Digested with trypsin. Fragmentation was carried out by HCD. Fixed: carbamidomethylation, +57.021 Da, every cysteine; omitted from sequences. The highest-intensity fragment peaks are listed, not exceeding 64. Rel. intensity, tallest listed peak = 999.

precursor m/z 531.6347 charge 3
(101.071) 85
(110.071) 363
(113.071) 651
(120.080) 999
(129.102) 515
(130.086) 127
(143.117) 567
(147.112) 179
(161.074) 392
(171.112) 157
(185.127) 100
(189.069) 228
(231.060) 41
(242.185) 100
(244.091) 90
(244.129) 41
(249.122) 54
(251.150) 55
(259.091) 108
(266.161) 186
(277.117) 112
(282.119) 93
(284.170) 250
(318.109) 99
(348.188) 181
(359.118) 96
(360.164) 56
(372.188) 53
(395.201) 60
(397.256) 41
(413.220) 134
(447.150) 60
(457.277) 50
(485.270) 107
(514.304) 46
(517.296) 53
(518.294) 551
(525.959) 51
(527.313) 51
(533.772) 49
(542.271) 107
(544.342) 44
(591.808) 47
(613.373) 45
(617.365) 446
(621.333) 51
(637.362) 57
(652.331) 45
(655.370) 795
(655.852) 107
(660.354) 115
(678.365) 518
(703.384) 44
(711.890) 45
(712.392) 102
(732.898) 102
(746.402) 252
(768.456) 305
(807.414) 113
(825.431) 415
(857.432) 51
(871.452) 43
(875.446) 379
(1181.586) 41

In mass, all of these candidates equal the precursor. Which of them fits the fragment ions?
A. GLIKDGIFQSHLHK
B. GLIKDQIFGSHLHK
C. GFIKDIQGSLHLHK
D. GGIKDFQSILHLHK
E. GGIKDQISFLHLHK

B (GLIKDQIFGSHLHK). Matched ions (b and y): 8 for A, 12 for B, 4 for C, 4 for D and 5 for E.

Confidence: almost certain
Identified fragments:
- imm Q, 101.071
- imm H, 110.071
- imm F, 120.080
- y1-H2O, 129.102
- y1-NH3, 130.086
- a2, 143.117
- y1, 147.112
- b2, 171.112
- int. IK, 242.185
- int. DQ, 244.091
- int. KD, 244.129
- int. HL, 251.150
- y2-H2O, 266.161
- int. GSH, 282.119
- y2, 284.170
- int. KDQ, 372.188
- int. GSHL, 395.201
- y3, 397.256
- y7++, 413.220
- int. IKDQ, 485.270
- precursor-NH3+++, 525.959
- b5, 527.313
- b6-H2O, 637.362
- b6, 655.370
- y6-H2O, 660.354
- y6, 678.365
- y12-NH3++, 703.384
- y12++, 711.890
- b7, 768.456
- y7-H2O, 807.414
- y7, 825.431
- y10, 1181.586